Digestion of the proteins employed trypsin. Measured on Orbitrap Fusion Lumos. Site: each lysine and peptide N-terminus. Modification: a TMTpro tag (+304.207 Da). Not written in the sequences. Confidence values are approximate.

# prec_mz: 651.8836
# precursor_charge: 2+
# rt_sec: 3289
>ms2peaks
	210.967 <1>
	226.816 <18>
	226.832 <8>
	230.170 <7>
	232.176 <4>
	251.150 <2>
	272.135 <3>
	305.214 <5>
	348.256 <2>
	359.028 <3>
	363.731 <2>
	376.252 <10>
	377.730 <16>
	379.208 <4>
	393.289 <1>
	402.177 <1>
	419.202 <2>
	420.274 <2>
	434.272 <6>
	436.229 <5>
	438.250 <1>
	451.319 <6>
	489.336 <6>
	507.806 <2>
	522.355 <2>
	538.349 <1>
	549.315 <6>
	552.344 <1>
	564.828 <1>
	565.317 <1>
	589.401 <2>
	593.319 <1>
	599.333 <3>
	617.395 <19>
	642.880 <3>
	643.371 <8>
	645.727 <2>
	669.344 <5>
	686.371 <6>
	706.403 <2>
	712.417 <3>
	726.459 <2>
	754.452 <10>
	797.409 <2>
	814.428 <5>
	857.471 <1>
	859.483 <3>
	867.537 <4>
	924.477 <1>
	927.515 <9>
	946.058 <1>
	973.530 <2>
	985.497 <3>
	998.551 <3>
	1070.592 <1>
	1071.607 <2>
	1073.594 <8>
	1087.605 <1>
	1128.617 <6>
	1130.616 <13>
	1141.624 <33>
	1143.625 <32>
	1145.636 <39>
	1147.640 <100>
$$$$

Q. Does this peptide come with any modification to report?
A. Nope.

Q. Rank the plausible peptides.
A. AIQHIFNR
Conf.: high

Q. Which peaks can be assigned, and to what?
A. 272.135 is y2-NH3, 305.214 is cleaved tag, 348.256 is a1, 376.252 is b1, 377.730 is b4²⁺, 379.208 is IQH internal, 419.202 is y3-NH3, 434.272 is b5²⁺, 436.229 is y3, 489.336 is b2, 507.806 is b6²⁺, 549.315 is y4, 564.828 is b7²⁺, 589.401 is a3, 617.395 is b3, 642.880 is precursor-H2O²⁺, 643.371 is precursor-NH3²⁺, 669.344 is y5-NH3, 686.371 is y5, 726.459 is a4, 754.452 is b4, 797.409 is y6-NH3, 814.428 is y6, 867.537 is b5, 927.515 is y7